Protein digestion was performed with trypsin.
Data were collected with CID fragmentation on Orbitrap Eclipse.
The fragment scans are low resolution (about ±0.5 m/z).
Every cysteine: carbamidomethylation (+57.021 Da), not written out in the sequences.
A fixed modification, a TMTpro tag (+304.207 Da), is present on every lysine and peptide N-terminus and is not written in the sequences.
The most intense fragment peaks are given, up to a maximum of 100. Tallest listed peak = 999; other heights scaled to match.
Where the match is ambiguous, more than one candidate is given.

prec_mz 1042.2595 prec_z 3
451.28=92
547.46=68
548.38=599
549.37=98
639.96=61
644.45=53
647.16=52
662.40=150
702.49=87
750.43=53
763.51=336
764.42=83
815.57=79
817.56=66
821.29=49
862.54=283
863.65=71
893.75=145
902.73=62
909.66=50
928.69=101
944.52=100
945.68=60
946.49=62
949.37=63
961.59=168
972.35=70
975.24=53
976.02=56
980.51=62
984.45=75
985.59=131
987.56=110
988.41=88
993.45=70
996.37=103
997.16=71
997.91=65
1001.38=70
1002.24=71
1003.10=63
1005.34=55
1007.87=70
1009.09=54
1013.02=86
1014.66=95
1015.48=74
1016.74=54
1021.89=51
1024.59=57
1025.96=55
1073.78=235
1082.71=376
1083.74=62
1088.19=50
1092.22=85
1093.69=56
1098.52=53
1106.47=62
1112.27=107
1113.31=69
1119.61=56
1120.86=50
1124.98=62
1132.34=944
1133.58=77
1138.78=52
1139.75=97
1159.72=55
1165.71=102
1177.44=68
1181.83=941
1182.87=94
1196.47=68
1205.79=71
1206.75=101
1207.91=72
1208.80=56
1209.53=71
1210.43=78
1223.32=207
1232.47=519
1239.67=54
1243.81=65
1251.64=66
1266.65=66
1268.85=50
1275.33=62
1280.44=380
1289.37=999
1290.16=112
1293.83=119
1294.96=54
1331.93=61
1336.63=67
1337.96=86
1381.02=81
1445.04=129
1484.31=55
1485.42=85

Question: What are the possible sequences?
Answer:
  RYTIAALLSPYSYSTTAVVTNPK	very strong, 99%

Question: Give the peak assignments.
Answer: y1+ (451.28), y2+ (548.38), y2+ 13C (549.37), y3-H2O+ (644.45), y3+ (662.40), y4+ (763.51), y4+ 13C (764.42), y5+ (862.54), y5+ 13C (863.65), b5+ (909.66), y6-NH3+ (944.52), y6-NH3+ 13C (945.68), y6+ (961.59), b6+ (980.51), b15-H2O++ (987.56), b15++ (996.37), y7-H2O+ (1014.66), y7-H2O+ 13C (1015.48), y16++ (1016.74), b17++ (1082.71), b7+ (1093.69), b18++ (1132.34), b19++ (1181.83), b8+ (1206.75), b8+ 13C (1207.91), b20-H2O++ (1223.32), b20++ (1232.47), b21-H2O++ (1280.44), b21++ (1289.37), b9+ (1293.83), b9+ 13C (1294.96), b22++ (1337.96)

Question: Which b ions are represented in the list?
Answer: b5, b6, b7, b8, b9, b15, b17, b18, b19, b20, b21 and b22.

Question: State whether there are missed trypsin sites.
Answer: 1 skipped, after R1.

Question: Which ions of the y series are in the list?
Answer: y1, y2, y3, y4, y5, y6 and y16.